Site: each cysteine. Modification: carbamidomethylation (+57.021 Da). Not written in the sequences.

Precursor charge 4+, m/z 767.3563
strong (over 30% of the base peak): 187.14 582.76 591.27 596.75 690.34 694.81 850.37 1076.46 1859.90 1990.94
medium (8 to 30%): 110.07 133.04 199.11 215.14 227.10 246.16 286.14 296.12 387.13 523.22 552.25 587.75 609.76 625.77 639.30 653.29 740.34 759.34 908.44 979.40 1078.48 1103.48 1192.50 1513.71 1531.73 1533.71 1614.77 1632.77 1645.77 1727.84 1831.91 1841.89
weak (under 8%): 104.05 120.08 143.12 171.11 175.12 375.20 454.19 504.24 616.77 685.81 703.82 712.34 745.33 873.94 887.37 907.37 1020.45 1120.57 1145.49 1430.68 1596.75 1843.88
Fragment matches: 175.12 -> y1 +R, 246.16 -> y2 +A, 375.20 -> y3 +E, 504.24 -> y4 +E, 591.27 -> y5 +S, 690.34 -> y6 +V, 850.37 -> y7 +C, 979.40 -> y8 +E, 1076.46 -> y9 +P, 215.14 -> b2 +TL, 740.34 -> b6, 1430.68 -> b13, 1531.73 -> b14 +T, 1632.77 -> b15 +T, 1859.90 -> b17 +LN, 1990.94 -> b18 +M, 759.34 -> y13-H2O 2+, 1513.71 -> b14-H2O, 1614.77 -> b15-H2O, 1727.84 -> b16-H2O, 1841.89 -> b17-H2O, 187.14 -> a2, 712.34 -> a6, 1831.91 -> a17, 1533.71 -> parent 2+, 143.12 -> internal GI-CO, 171.11 -> internal GI, 199.11 -> internal PE-CO, 227.10 -> internal PE, 387.13 -> internal PEC, 104.05 -> imm. M, 110.07 -> imm. H, 133.04 -> imm. C(cam)
Ranking:
  TLVECHPAGINTHTTLNMPECVSEEAR [0.99]
Mods: only the fixed ones
Formula: C126H204N38O45S3
Intensity explained: 63%
Bonds covered: 15 of 26
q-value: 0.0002
Observed mass: 3065.396 Da

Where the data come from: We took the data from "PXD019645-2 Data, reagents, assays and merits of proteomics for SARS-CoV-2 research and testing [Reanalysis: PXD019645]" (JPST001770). Protease for the digest: trypsin. Analysis was carried out on Orbitrap Fusion Lumos.